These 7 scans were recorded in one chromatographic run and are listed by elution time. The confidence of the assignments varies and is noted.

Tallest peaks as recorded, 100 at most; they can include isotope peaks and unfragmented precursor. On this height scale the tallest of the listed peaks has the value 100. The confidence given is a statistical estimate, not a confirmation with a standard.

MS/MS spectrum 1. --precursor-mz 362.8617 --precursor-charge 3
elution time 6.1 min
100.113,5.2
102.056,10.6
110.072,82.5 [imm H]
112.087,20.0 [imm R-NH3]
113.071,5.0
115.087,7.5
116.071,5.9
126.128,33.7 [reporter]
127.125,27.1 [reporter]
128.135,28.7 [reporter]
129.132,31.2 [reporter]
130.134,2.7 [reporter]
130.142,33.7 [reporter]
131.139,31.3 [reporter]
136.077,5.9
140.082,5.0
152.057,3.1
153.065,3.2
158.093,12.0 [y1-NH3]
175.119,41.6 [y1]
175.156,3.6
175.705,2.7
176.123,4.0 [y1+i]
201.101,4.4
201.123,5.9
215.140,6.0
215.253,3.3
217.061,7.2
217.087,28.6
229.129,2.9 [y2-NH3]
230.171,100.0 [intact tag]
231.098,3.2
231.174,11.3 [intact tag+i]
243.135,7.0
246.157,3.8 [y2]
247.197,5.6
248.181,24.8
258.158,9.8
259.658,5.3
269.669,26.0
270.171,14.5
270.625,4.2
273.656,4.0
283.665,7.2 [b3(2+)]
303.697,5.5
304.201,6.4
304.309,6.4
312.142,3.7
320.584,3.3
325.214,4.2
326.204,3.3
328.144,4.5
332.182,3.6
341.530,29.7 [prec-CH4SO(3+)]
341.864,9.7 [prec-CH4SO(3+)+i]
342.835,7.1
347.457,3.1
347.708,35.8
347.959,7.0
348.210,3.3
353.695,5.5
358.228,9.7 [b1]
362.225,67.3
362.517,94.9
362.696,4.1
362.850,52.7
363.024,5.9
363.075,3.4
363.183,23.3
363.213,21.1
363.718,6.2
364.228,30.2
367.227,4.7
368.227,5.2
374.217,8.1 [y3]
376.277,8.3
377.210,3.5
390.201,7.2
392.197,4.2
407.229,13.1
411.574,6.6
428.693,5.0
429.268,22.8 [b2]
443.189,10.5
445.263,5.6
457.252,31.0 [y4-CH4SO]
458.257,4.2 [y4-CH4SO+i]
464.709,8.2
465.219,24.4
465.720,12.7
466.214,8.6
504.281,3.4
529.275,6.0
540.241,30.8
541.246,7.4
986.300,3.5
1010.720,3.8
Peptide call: (tmt)-QAHM(ox)QAR
Est. probability: 0.99
Bond coverage: 6 of 6
Precursor neutral mass: 1085.563 Da

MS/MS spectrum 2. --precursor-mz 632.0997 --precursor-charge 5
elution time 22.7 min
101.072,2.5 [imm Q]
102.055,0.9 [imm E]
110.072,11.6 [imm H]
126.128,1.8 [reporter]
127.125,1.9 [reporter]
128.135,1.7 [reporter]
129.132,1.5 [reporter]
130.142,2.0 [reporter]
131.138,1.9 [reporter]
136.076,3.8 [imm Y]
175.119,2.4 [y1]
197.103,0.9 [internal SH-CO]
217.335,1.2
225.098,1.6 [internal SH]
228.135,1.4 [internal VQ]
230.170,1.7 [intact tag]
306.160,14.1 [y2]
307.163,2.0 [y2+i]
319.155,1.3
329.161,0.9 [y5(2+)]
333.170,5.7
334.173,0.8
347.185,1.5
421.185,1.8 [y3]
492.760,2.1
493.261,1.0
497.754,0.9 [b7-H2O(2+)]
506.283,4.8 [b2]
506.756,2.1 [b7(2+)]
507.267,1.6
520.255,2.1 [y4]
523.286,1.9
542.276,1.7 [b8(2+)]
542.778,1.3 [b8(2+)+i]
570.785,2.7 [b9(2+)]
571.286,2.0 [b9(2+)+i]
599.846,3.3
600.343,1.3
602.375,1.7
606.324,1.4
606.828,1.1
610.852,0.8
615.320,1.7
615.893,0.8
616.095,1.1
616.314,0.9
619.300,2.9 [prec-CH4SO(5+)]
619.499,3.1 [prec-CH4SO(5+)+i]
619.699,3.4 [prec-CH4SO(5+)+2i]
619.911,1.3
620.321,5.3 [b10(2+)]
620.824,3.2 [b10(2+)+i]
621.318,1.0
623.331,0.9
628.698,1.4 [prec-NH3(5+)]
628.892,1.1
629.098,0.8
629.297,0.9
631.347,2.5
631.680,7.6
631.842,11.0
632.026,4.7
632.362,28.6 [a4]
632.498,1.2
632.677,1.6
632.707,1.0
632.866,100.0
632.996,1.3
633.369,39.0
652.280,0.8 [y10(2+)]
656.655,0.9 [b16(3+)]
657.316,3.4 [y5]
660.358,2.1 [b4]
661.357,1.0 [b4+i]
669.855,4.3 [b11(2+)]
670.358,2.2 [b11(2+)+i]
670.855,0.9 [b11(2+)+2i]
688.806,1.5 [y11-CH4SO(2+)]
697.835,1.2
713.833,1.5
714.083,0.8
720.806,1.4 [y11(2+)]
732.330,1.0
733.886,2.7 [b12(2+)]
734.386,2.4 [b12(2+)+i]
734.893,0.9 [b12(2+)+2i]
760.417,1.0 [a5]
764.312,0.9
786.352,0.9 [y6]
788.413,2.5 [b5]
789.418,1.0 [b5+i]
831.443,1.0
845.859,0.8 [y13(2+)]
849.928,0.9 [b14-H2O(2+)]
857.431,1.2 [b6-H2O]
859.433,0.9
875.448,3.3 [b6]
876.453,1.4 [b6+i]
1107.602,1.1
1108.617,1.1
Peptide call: (tmt)-FEPGQSHAGVVQYSHNQM(ox)QEHVDMR
Est. probability: 0.99
Bond coverage: 19 of 24
Precursor neutral mass: 3155.462 Da

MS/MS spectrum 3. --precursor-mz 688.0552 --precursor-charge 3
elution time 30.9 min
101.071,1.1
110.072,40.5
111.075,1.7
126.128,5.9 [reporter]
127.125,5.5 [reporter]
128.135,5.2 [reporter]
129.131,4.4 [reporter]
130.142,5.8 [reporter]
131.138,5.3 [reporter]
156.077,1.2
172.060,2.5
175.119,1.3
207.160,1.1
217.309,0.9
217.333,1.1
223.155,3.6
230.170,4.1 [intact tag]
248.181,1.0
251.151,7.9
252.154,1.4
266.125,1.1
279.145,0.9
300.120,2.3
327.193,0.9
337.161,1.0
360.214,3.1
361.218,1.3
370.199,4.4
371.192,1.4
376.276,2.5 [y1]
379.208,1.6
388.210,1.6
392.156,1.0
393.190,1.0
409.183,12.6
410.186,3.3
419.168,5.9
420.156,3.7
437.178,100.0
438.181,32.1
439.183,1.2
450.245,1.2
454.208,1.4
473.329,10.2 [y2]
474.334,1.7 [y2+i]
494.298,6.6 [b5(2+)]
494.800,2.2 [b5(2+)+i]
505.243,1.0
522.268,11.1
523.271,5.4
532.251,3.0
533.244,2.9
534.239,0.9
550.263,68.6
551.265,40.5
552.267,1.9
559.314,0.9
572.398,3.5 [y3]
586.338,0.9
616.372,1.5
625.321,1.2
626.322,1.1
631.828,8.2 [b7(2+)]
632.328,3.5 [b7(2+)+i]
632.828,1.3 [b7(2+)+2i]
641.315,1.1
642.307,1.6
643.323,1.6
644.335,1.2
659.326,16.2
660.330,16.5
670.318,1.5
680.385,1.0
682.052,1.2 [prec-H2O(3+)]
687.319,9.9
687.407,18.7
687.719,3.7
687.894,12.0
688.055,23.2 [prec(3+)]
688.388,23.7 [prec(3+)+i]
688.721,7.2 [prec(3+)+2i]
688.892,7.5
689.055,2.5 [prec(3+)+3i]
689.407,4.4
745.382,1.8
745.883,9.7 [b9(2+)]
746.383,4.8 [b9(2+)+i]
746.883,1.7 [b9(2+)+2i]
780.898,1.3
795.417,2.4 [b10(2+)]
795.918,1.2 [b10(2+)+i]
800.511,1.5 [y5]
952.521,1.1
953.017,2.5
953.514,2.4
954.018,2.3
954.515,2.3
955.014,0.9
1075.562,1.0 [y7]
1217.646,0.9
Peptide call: (tmt)-EK(tmt)GVDC(cam)DIDVPK(tmt)
Est. probability: 0.90
Bond coverage: 5 of 11
Precursor neutral mass: 2061.144 Da

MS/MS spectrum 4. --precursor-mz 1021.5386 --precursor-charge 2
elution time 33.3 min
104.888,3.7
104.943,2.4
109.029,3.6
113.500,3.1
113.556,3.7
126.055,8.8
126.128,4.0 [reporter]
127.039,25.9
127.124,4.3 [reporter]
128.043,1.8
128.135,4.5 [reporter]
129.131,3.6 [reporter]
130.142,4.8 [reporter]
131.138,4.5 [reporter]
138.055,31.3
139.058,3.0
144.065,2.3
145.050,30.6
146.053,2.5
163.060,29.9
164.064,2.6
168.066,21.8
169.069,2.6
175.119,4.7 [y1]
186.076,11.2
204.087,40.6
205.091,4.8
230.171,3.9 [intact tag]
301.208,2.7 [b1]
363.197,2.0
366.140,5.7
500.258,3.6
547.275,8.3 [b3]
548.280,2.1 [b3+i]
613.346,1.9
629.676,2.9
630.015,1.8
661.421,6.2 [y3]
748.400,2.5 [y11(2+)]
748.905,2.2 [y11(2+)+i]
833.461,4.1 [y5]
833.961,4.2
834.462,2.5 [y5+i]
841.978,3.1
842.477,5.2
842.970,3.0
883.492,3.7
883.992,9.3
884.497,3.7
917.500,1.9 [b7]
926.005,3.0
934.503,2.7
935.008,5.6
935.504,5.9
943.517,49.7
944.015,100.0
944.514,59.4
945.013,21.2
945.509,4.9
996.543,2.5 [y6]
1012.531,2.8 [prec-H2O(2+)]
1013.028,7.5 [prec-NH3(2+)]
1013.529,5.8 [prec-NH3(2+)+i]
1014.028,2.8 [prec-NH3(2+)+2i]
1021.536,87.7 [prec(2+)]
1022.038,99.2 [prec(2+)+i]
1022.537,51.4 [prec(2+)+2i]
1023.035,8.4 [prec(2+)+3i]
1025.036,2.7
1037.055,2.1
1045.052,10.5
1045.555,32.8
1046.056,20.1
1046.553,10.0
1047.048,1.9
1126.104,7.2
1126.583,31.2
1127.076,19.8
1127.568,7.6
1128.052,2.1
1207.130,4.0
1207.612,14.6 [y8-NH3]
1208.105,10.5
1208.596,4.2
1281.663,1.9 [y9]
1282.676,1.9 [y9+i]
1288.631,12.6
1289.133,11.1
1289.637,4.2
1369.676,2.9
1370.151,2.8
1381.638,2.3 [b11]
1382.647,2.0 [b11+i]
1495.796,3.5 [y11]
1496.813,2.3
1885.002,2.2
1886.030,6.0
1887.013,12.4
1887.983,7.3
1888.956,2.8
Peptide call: (tmt)-AMDTLGVEYGDK(tmt)ER
Est. probability: 0.90
Bond coverage: 8 of 13
Precursor neutral mass: 2041.063 Da

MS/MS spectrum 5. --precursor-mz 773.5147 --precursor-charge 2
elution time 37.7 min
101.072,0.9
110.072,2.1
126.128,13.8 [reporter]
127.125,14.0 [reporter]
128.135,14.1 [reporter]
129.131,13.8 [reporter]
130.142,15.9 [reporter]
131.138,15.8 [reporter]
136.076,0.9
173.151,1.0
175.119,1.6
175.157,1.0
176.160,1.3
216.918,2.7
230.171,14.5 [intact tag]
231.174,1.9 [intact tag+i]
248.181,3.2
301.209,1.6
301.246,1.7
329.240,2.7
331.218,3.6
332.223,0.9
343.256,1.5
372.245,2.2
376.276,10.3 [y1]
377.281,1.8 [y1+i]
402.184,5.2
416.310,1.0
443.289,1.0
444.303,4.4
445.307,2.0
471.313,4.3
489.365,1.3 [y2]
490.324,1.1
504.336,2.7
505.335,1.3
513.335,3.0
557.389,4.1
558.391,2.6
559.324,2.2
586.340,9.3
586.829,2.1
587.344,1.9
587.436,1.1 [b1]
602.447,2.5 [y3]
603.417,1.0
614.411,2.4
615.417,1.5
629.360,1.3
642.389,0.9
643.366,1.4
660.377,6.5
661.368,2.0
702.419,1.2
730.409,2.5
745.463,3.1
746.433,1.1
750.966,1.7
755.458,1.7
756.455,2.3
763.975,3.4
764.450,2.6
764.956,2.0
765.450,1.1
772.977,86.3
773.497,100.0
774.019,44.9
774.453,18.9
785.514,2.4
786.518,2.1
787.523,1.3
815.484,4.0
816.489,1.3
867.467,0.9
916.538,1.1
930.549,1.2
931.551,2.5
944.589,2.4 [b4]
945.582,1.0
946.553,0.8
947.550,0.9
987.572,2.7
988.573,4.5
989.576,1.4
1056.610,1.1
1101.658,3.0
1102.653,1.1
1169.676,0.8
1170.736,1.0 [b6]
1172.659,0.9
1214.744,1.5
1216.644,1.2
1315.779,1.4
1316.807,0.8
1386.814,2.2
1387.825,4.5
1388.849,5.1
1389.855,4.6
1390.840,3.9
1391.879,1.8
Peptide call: (tmt)-K(tmt)IEDLIK(tmt)
Est. probability: 0.75
Lower-ranked matches: (tmt)-K(tmt)IEDILK(tmt), 0.10; another sequence or form, 0.15
Precursor neutral mass: 1545.015 Da

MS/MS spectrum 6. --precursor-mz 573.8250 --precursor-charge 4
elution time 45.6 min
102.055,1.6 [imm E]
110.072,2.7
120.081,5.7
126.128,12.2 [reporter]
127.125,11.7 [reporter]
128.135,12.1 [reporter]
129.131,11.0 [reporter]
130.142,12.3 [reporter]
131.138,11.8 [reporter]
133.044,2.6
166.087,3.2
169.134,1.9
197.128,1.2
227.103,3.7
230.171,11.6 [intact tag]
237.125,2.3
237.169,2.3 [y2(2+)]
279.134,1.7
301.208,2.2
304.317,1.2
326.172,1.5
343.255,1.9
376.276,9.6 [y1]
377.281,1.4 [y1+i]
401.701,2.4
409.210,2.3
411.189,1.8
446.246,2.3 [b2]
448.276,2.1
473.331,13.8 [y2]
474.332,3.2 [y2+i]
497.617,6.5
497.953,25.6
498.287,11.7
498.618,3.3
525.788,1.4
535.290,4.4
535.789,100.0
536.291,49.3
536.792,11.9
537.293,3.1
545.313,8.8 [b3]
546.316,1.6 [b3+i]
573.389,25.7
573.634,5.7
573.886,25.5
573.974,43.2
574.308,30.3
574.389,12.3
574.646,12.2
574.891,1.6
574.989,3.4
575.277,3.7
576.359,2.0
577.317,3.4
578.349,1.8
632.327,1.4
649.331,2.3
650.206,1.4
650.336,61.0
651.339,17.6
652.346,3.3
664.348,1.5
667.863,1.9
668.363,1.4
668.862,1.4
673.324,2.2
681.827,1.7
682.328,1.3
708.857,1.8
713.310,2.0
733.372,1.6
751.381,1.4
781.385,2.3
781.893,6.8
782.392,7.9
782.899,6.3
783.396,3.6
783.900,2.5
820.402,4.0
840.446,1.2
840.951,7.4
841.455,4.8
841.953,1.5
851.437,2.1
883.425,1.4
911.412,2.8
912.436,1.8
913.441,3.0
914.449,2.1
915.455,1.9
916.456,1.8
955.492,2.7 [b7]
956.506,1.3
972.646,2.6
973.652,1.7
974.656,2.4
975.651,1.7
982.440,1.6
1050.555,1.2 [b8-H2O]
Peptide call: (tmt)-SEVPPTDIPVPEVTEPK(tmt)
Est. probability: 0.90
Bond coverage: 5 of 16
Precursor neutral mass: 2291.271 Da
Apparently also in the isolation window: (tmt)-FAESSC(cam)AF, 2+, precursor 574.27. Ions: y1 166.087, y2 237.125, b2 448.276, b3 577.317, b4 664.348, b5 751.381, b6 911.412

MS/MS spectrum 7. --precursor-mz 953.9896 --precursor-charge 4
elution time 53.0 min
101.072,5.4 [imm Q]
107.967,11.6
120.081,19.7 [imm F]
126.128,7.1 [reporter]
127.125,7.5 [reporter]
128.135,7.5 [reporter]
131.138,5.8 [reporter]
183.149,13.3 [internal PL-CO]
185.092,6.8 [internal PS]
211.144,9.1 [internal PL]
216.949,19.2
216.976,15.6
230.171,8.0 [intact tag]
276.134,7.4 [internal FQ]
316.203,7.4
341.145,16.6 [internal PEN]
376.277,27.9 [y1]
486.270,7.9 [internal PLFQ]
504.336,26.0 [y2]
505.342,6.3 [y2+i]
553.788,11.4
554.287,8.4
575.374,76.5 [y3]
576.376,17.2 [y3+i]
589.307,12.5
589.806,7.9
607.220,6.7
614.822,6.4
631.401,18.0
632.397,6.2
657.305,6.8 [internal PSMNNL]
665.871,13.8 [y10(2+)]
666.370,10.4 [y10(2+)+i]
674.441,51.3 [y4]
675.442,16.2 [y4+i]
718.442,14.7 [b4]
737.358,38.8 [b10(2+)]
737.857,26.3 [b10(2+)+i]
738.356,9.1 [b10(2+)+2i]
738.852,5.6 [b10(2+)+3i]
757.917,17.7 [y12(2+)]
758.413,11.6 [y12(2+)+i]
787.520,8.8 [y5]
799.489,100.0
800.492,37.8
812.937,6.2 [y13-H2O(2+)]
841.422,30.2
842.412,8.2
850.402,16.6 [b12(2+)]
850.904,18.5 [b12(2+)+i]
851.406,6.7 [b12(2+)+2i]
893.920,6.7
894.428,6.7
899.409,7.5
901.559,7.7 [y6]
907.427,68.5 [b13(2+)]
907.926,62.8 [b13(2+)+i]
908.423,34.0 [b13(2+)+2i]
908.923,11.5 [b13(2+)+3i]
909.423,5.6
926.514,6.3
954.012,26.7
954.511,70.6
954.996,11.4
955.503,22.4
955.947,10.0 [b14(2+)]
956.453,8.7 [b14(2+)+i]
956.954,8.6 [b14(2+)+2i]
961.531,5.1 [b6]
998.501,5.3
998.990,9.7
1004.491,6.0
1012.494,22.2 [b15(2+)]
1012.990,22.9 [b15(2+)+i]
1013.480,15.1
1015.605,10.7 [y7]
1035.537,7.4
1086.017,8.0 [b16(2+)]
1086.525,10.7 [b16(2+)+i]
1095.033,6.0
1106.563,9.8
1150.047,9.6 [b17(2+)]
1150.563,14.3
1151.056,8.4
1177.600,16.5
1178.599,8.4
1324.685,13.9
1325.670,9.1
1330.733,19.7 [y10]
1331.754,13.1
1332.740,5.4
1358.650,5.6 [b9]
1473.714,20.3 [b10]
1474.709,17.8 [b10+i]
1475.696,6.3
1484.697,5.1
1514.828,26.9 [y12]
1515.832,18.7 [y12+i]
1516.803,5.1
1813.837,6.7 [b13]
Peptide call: (tmt)-FILDGWHEMDPENPLFQPSPSMNNLVAQK(tmt)
Est. probability: 0.99
Bond coverage: 18 of 28
Precursor neutral mass: 3811.929 Da

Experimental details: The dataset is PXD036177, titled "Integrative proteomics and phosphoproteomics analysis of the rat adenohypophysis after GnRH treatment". The biological source of the sample is Rattus norvegicus. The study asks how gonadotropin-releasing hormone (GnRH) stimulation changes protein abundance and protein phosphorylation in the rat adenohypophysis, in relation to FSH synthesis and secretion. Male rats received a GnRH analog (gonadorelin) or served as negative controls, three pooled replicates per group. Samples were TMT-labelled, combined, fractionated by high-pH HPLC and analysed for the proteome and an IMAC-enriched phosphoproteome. Recorded for this sample: material: adenohypophysis; multiplexed conditions: negative control and GnRH (gonadorelin) treated. Proteins were cut into peptides with trypsin. Acquisition details: instrument Q Exactive HF, fragmentation HCD.